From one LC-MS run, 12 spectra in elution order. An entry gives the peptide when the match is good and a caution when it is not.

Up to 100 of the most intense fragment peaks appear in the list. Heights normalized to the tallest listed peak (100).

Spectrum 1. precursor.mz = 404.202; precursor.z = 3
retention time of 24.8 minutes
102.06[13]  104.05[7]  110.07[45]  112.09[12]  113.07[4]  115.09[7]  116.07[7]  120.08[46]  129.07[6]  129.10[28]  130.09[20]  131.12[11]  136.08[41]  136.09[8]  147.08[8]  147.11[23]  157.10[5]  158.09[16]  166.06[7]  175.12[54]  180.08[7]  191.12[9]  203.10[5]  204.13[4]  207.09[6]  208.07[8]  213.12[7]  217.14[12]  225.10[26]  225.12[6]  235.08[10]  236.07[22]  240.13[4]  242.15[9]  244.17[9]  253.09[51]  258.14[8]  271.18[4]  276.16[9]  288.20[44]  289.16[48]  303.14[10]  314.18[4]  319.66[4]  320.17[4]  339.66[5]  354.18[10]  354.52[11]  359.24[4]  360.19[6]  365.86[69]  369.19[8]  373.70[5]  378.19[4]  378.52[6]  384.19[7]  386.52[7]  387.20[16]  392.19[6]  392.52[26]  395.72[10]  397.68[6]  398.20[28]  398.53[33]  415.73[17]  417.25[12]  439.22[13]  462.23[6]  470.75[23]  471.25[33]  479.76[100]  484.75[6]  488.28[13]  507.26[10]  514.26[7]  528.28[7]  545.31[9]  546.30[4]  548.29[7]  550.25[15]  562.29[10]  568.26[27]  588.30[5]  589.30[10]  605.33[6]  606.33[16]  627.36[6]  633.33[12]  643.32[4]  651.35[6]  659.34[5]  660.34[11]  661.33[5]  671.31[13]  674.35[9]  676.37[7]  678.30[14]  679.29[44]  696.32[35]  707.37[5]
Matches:
  DHQREQELR, firm, 99%
Cleavages seen: 8 of 8
Fragment annotation: 102.06 is immonium E, 110.07 is immonium H, 112.09 is immonium R-NH3, 158.09 is y1-NH3, 175.12 is y1, 225.10 is a2, 235.08 is b2-H2O, 253.09 is b2, 271.18 is y2-NH3, 288.20 is y2, 365.86 is y8 3+, 397.68 is b6 2+, 398.20 is prec-H2O 3+, 398.53 is prec-NH3 3+, 415.73 is y6 2+, 417.25 is y3, 470.75 is y7-H2O 2+, 471.25 is y7-NH3 2+, 479.76 is y7 2+, 528.28 is y4-NH3, 545.31 is y4, 548.29 is y8 2+, 674.35 is y5

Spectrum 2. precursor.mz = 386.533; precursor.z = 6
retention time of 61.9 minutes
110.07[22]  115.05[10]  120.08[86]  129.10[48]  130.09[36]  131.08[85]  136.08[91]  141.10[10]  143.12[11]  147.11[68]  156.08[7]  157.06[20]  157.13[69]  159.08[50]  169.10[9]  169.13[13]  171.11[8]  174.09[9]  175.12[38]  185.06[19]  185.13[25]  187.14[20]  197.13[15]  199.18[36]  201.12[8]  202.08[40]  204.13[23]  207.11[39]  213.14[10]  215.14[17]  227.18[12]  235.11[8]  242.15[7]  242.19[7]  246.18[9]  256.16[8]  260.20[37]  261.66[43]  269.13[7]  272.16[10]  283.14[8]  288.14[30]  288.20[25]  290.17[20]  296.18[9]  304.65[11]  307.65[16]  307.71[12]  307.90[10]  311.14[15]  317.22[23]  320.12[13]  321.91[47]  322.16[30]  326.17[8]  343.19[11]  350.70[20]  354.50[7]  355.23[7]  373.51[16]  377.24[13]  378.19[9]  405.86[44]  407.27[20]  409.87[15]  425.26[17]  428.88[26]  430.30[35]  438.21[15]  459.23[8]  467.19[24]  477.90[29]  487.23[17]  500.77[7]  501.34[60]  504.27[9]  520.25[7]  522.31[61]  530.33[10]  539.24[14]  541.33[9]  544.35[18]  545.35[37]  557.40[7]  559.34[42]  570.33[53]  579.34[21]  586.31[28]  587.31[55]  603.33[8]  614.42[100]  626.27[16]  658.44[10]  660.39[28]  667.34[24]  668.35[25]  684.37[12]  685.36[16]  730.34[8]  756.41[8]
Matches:
  SRHEEH[Carbamidomethyl]ERPPFVAYPHLR, speculative, 25%
  SRH[Carbamidomethyl]EEHERPPFVAYPHLR, speculative, 25%
  SRHEEHE[Carbamidomethyl]RPPFVAYPHLR, speculative, 10%
  SRHEE[Carbamidomethyl]HERPPFVAYPHLR, speculative, 10%
Too few site-determining ions to place the modification firmly.
Fragment annotation under the best match: 110.07 is immonium H, 120.08 is immonium F, 136.08 is immonium Y, 175.12 is y1, 213.14 is y3 2+, 261.66 is y4 2+, 288.20 is y2, 311.14 is b5-H2O 2+, 343.19 is y5 2+, 373.51 is b8 3+, 405.86 is b9 3+, 425.26 is y3, 438.21 is b10 3+, 487.23 is b11 3+, 520.25 is b12 3+, 522.31 is y4, 668.35 is y5-NH3, 730.34 is b11 2+, 756.41 is y6

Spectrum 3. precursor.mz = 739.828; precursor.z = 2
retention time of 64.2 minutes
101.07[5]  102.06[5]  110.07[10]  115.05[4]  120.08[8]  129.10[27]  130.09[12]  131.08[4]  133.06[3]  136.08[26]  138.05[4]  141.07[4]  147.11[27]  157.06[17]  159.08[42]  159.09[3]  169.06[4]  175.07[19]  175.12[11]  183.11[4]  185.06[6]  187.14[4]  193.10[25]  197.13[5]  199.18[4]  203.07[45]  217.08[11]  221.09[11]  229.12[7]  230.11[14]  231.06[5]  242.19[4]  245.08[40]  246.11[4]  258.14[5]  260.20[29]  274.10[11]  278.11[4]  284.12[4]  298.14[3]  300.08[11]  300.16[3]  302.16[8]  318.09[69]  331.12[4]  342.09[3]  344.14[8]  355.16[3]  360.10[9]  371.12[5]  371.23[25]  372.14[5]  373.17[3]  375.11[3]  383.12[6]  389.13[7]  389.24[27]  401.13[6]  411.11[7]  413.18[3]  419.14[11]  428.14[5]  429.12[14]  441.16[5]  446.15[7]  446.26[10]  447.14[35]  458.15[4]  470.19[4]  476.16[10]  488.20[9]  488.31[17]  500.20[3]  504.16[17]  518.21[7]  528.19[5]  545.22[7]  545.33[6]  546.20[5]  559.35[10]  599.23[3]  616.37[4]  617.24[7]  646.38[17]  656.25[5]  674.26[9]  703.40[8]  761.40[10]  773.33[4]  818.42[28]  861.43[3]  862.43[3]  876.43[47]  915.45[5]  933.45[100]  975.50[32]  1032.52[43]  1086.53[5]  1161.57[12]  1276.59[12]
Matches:
  SDDEVDD[Carbamidomethyl]SAVELK, tentative, 55%
  SDDEVD[Carbamidomethyl]DSAVELK, speculative, 20%
Too few site-determining ions to place the modification firmly.
Fragment annotation under the best match: 102.06 is immonium E, 129.10 is y1-H2O, 130.09 is y1-NH3, 131.08 is internal SA-CO, 141.07 is internal SA-H2O, 147.11 is y1, 159.08 is internal SA, 175.07 is a2, 185.06 is b2-H2O, 203.07 is b2, 217.08 is internal DE-CO, 229.12 is internal EV, 231.06 is internal DD, 242.19 is y2-H2O, 245.08 is internal DE, 258.14 is internal SAV, 260.20 is y2, 300.08 is b3-H2O, 300.16 is internal AVE, 318.09 is b3, 331.12 is internal D[Carbamidomethyl]SA, 342.09 is internal DDE-H2O, 344.14 is internal DEV, 360.10 is internal DDE, 371.23 is y3-H2O, 375.11 is internal DD[Carbamidomethyl]S, 389.24 is y3, 419.14 is a4, 429.12 is b4-H2O, 446.15 is internal DD[Carbamidomethyl]SA, 447.14 is b4, 488.31 is y4, 518.21 is a5, 528.19 is b5-H2O, 546.20 is b5, 559.35 is y5, 646.38 is y6, 818.42 is y7, 933.45 is y8, 1032.52 is y9, 1161.57 is y10, 1276.59 is y11

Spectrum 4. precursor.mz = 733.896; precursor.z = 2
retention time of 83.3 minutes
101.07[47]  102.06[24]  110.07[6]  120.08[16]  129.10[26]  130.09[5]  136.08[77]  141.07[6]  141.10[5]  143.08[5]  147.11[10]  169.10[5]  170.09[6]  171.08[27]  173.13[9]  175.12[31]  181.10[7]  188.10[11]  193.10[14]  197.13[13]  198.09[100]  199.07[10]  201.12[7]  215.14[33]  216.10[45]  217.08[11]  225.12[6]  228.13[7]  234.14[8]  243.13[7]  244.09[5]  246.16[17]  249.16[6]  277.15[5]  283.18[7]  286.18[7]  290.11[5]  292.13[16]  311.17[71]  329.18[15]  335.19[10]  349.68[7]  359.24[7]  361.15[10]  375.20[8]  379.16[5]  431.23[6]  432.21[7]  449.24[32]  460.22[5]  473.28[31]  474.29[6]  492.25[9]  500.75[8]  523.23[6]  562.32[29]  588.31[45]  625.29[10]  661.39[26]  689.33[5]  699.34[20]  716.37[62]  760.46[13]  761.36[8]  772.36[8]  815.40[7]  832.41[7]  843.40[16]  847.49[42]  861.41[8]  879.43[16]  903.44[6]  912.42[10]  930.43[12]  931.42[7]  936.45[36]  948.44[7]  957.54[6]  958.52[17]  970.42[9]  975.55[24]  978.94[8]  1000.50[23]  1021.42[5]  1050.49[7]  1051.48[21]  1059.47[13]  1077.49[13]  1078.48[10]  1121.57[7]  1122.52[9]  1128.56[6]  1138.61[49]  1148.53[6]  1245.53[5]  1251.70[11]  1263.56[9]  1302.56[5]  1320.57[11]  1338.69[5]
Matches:
  [Carbamidomethyl]-ASIYQSVVINTSK, fair, 70%
Fragment annotation: 101.07 is a1, 129.10 is y1-H2O, 130.09 is y1-NH3, 136.08 is immonium Y, 147.11 is y1, 173.13 is internal SI-CO, 188.10 is a2, 198.09 is b2-H2O, 201.12 is internal SI, 216.10 is b2, 228.13 is internal IN, 234.14 is y2, 249.16 is internal IY-CO, 277.15 is internal IY, 286.18 is internal SVV, 292.13 is internal YQ, 311.17 is b3-H2O, 329.18 is b3, 335.19 is y3, 361.15 is internal YQS-H2O, 379.16 is internal YQS, 431.23 is y4-H2O, 432.21 is y4-NH3, 449.24 is y4, 492.25 is b4, 562.32 is y5, 661.39 is y6, 689.33 is b6-H2O, 760.46 is y7, 847.49 is y8, 957.54 is y9-H2O, 958.52 is y9-NH3, 975.55 is y9, 1138.61 is y10, 1251.70 is y11

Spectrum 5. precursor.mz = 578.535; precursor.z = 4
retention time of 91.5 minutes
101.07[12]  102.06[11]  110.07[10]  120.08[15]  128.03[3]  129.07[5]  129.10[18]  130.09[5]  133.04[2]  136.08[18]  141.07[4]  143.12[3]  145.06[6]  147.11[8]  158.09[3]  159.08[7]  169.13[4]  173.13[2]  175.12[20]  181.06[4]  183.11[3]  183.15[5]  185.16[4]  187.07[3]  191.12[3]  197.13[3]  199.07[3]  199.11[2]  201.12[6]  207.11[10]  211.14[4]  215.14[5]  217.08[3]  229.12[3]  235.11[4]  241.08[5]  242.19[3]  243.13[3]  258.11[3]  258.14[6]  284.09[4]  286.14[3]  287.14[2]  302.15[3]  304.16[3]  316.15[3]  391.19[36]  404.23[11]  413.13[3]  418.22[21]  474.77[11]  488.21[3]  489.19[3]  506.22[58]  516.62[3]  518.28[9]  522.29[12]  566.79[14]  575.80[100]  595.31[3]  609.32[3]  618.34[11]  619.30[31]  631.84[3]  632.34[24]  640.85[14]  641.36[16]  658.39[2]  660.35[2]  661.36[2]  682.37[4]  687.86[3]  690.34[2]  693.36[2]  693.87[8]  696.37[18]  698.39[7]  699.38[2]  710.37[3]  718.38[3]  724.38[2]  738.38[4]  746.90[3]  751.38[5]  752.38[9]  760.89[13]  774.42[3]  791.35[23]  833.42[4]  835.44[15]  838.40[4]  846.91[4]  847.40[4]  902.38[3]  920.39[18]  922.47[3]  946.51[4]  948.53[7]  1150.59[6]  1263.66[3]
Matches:
  IRELEGHISDLQED[Carbamidomethyl]LDSER, fair, 75%
Fragment annotation: 101.07 is immonium Q, 102.06 is immonium E, 110.07 is immonium H, 158.09 is y1-NH3, 159.08 is internal EG-CO, 173.13 is internal IS-CO, 175.12 is y1, 183.11 is internal IS-H2O, 187.07 is internal EG, 191.12 is b3-H2O 2+, 199.07 is internal SE-H2O, 201.12 is internal IS, 215.14 is internal EL-CO, 217.08 is internal SE, 229.12 is internal DL, 243.13 is internal EL, 258.11 is internal QE, 258.14 is internal D[Carbamidomethyl]L-CO, 286.14 is internal D[Carbamidomethyl]L, 287.14 is y2-NH3, 304.16 is y2, 316.15 is internal ISD, 391.19 is y3, 418.22 is b7 2+, 474.77 is b8 2+, 488.21 is y4-H2O, 489.19 is y4-NH3, 506.22 is y4, 518.28 is b9 2+, 566.79 is b10-H2O 2+, 575.80 is b10 2+, 619.30 is y5, 632.34 is b11 2+, 641.36 is b5, 687.86 is b12-NH3 2+, 696.37 is b12 2+, 698.39 is b6, 752.38 is b13-NH3 2+, 760.89 is b13 2+, 791.35 is y6, 835.44 is b7, 838.40 is b14-NH3 2+, 846.91 is b14 2+, 902.38 is y7-H2O, 948.53 is b8, 1150.59 is b10, 1263.66 is b11

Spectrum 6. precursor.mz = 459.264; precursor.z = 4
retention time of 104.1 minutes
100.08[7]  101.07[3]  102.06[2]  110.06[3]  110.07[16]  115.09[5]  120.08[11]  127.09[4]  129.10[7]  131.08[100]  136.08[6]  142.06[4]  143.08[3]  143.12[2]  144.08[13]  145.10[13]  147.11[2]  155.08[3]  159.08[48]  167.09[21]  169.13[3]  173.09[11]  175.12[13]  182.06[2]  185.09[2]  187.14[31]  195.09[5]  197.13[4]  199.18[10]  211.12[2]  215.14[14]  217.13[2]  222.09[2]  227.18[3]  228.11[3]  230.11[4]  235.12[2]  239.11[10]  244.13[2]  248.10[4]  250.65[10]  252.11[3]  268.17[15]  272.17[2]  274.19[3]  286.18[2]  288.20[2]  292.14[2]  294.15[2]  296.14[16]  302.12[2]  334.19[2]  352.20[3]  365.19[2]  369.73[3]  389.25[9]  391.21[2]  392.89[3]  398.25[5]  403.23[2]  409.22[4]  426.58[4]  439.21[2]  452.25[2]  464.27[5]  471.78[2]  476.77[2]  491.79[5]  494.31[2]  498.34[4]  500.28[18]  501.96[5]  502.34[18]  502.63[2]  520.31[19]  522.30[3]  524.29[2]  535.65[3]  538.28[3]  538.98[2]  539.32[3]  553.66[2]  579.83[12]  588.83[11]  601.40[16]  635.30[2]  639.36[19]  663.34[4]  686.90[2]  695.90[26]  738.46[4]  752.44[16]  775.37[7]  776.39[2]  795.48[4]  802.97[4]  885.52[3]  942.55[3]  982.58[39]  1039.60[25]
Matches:
  SAATLITHPFH[Carbamidomethyl]VITLR, fair, 65%
  SAATLITH[Carbamidomethyl]PFHVITLR, speculative, 5%
Too few site-determining ions to place the modification firmly.
Fragment annotation under the best match: 110.07 is immonium H, 115.09 is internal AA-CO, 120.08 is immonium F, 131.08 is a2, 143.08 is internal AA, 145.10 is internal AT-CO, 155.08 is internal AT-H2O, 159.08 is b2, 173.09 is internal AT, 175.12 is y1, 187.14 is internal TL-CO, 197.13 is internal TL-H2O, 199.18 is internal LI-CO, 211.12 is internal TH-CO, 215.14 is internal TL, 227.18 is internal LI, 230.11 is b3, 235.12 is internal HP, 239.11 is internal TH, 244.13 is internal AAT, 268.17 is internal ATL-H2O, 286.18 is internal ATL, 288.20 is y2, 294.15 is internal H[Carbamidomethyl]V, 334.19 is internal ITH-H2O, 352.20 is internal ITH, 389.25 is y3, 392.89 is y9 3+, 398.25 is y6 2+, 426.58 is y10 3+, 439.21 is internal PFH[Carbamidomethyl], 464.27 is y11 3+, 471.78 is y7 2+, 501.96 is y12 3+, 502.34 is y4, 520.31 is y8 2+, 535.65 is y13 3+, 539.32 is b6-H2O, 579.83 is y9-H2O 2+, 588.83 is y9 2+, 601.40 is y5, 639.36 is y10 2+, 686.90 is y11-H2O 2+, 695.90 is y11 2+, 752.44 is y12 2+, 795.48 is y6, 802.97 is y13 2+, 942.55 is y7, 1039.60 is y8

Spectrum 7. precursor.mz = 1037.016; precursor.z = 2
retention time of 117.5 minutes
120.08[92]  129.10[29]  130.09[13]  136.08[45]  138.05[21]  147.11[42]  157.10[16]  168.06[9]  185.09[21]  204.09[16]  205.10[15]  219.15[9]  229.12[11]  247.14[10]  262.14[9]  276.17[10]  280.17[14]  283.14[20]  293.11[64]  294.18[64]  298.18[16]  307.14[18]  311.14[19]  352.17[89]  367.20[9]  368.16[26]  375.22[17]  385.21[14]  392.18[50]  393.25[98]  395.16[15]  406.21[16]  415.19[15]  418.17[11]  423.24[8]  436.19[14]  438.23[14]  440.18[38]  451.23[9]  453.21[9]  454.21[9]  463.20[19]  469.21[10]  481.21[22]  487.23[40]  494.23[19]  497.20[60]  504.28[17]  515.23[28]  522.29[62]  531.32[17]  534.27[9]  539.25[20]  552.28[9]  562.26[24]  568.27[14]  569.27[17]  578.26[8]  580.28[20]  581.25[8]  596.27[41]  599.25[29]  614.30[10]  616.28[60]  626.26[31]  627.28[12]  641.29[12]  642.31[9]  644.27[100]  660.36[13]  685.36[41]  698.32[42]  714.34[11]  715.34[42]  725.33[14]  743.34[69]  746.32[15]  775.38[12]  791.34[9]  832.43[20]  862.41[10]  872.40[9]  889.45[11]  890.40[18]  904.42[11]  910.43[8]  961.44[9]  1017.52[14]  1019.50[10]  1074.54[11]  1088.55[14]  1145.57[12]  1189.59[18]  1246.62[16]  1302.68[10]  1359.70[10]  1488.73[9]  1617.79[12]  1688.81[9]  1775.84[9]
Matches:
  SPLSAE[Carbamidomethyl]ELTAIEDEGVLDK, speculative, 20%
  SPLSAEE[Carbamidomethyl]LTAIEDEGVLDK, speculative, 10%
Too few site-determining ions to place the modification firmly.
Fragment annotation under the best match: 129.10 is y1-H2O, 130.09 is y1-NH3, 147.11 is y1, 157.10 is a2, 185.09 is b2, 262.14 is y2, 280.17 is b3-H2O, 298.18 is b3, 367.20 is b4-H2O, 375.22 is y3, 385.21 is b4, 438.23 is b5-H2O, 531.32 is y5, 642.31 is b6, 660.36 is y6, 775.38 is y7, 904.42 is y8, 1017.52 is y9, 1088.55 is y10, 1189.59 is y11, 1302.68 is y12, 1617.79 is y14, 1688.81 is y15, 1775.84 is y16

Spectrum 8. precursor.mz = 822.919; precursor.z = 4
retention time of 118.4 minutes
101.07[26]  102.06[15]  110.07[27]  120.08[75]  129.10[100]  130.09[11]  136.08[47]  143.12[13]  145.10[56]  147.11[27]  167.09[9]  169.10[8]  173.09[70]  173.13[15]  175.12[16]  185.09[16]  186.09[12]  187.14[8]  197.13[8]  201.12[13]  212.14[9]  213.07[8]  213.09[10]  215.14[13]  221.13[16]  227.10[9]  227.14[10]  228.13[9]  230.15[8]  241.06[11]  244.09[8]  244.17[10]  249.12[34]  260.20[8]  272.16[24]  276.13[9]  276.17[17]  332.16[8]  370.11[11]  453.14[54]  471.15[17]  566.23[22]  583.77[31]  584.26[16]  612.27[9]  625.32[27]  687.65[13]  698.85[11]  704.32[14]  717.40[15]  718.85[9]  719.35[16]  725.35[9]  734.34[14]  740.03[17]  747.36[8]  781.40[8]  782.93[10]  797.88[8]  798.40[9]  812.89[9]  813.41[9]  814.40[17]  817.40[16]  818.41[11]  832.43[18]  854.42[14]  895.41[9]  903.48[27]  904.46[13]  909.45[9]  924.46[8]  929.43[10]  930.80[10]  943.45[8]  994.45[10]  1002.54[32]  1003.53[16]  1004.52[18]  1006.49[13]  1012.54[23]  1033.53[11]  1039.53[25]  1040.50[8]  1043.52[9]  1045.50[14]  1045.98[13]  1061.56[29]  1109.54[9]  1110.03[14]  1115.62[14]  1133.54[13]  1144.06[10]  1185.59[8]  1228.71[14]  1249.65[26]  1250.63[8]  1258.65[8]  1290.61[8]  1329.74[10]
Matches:
  TAVIDHHNYDVSDLGQH[Carbamidomethyl]TLIVADTENLLK, tentative, 45%
  TAVIDHHNYDVSD[Carbamidomethyl]LGQHTLIVADTENLLK, speculative, 15%
Too few site-determining ions to place the modification firmly.
Fragment annotation under the best match: 101.07 is immonium Q, 102.06 is immonium E, 110.07 is immonium H, 129.10 is y1-H2O, 130.09 is y1-NH3, 136.08 is immonium Y, 145.10 is a2, 147.11 is y1, 173.09 is b2, 187.14 is y3 2+, 244.17 is y4 2+, 260.20 is y2, 272.16 is b3, 583.77 is b10 2+, 687.65 is b18 3+, 717.40 is y6, 725.35 is b19 3+, 818.41 is prec-H2O 4+, 832.43 is y7, 903.48 is y8, 1002.54 is y9, 1003.53 is y18-H2O 2+, 1006.49 is y26 3+, 1012.54 is y18 2+, 1039.53 is y27 3+, 1115.62 is y10, 1144.06 is b20 2+, 1228.71 is y11, 1329.74 is y12

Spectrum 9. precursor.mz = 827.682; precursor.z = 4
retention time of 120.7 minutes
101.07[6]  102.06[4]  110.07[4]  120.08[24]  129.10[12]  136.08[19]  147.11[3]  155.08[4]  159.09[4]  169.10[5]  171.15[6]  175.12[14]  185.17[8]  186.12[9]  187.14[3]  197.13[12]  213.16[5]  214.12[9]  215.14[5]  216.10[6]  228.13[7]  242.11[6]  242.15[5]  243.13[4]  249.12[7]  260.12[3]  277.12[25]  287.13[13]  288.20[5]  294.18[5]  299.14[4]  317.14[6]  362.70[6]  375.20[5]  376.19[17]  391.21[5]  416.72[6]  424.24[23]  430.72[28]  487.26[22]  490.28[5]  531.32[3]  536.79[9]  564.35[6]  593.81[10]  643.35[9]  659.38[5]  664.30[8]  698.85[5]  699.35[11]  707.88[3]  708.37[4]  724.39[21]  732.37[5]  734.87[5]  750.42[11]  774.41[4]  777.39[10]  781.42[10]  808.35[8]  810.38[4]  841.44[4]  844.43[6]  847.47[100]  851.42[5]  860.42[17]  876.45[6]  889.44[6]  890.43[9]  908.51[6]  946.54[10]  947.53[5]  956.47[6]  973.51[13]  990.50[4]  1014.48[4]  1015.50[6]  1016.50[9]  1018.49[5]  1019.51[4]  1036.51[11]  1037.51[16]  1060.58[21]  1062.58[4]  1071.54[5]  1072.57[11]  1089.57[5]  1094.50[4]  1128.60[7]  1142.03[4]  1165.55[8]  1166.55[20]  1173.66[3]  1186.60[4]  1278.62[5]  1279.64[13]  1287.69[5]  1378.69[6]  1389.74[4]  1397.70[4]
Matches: not identified

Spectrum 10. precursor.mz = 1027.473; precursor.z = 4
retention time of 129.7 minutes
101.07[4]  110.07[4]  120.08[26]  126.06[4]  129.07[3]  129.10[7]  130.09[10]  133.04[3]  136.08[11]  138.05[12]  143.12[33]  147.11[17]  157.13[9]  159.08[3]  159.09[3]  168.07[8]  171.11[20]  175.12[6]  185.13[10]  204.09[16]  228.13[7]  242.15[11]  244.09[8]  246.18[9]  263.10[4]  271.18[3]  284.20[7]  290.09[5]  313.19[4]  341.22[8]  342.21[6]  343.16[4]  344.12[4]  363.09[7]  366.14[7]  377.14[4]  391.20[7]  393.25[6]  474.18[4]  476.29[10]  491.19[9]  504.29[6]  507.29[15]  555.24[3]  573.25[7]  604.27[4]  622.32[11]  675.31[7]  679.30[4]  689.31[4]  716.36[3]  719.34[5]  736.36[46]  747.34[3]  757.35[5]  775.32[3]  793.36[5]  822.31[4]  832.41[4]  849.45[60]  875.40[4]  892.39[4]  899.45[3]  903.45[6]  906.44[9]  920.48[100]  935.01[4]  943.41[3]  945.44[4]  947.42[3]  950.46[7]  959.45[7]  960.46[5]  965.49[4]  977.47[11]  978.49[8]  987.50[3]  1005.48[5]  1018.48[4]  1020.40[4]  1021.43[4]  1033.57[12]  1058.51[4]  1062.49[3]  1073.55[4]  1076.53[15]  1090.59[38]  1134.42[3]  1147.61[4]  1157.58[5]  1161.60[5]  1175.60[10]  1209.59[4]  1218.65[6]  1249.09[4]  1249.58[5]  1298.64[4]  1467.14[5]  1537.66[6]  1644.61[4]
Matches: no reliable match

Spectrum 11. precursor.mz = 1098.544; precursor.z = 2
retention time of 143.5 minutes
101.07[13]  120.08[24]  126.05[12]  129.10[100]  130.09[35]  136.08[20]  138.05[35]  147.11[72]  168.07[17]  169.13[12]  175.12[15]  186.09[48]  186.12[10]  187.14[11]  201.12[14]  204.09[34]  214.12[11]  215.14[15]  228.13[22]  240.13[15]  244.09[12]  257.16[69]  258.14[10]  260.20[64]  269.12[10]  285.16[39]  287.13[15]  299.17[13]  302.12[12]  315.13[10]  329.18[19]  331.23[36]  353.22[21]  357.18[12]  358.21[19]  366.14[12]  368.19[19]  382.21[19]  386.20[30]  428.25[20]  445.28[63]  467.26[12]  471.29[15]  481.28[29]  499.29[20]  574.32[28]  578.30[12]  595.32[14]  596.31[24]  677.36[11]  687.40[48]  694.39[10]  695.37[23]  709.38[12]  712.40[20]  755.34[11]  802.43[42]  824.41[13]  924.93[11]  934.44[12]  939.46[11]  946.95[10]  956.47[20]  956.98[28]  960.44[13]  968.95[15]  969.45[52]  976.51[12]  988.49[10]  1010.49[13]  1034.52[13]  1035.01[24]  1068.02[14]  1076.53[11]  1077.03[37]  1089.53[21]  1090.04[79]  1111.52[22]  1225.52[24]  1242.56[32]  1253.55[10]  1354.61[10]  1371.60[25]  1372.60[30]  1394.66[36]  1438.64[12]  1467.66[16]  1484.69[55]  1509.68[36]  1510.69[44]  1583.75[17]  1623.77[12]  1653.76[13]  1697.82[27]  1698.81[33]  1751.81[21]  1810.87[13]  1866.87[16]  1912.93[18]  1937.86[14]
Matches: no peptide assigned

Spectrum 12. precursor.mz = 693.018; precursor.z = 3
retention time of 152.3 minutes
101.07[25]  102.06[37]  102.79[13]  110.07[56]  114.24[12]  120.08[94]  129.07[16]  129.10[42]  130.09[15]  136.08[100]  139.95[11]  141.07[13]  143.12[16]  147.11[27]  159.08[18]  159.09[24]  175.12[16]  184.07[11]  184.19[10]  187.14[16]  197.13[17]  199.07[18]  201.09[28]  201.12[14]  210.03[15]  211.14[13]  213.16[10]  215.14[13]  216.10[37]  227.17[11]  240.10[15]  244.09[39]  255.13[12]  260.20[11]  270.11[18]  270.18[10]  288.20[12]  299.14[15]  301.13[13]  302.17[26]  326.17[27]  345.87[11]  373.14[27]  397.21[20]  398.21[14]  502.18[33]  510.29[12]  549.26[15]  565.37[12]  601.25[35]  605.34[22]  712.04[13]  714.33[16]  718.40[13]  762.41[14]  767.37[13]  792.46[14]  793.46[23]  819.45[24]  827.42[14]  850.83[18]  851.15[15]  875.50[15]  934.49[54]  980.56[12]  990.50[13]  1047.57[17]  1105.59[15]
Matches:
  [Carbamidomethyl]-DAEEVISQTIDTIVDMIK, tentative, 55%
  D[Carbamidomethyl]AEEVISQTIDTIVDMIK, speculative, 20%
Too few site-determining ions to place the modification firmly.
Fragment annotation under the best match: 101.07 is immonium Q, 102.06 is immonium E, 129.10 is y1-H2O, 130.09 is y1-NH3, 147.11 is y1, 216.10 is a2, 244.09 is b2, 260.20 is y2, 373.14 is b3, 502.18 is b4, 601.25 is b5, 605.34 is y5, 714.33 is b6, 718.40 is y6, 819.45 is y7, 934.49 is y8, 1047.57 is y9

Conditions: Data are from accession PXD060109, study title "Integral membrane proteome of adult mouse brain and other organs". Origin (species): Mus musculus. The sample was digested using trypsin.